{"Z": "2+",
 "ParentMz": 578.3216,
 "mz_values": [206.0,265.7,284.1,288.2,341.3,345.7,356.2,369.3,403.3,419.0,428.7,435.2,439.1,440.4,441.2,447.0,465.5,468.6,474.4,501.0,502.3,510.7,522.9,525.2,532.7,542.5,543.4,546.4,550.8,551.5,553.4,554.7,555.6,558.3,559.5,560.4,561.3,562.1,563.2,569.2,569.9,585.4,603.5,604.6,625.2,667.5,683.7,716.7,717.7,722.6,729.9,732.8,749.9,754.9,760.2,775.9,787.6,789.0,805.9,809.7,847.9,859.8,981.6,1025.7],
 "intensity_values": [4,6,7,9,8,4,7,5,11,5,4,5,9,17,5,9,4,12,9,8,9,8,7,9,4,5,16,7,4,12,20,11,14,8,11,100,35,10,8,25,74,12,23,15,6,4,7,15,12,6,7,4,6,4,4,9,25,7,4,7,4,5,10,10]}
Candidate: [Acetyl]-ALAAALEADLR, 99%
PTMs: acetylation on the N-terminus
Chemical formula: C50H86N14O17
Precursor mass error: -0.8 ppm
Matched intensity: 24%
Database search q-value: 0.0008
Measured neutral mass: 1154.629 Da
Residues whose order the peaks leave open: A1-L2
Peak assignments: [(288.2, "y2"), (341.3, "a4"), (369.3, "b4"), (403.3, "y3"), (440.4, "b5"), (465.5, "y9++"), (474.4, "y4"), (553.4, "b6"), (585.4, "y5-H2O"), (603.5, "y5"), (716.7, "y6"), (787.6, "y7"), (981.6, "b10"), (1025.7, "y10-NH3")]

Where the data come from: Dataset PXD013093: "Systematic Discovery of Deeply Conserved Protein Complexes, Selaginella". The sample derives from Selaginella moellendorffii. Sample conditions: run type: fraction series; material: green tissue; extract: native protein extract, size exclusion chromatography; fraction: SEC fraction 03. Peptides were generated by digestion with trypsin. Spectra were acquired on Orbitrap Fusion Lumos. Fragment tolerance: 0.5 m/z.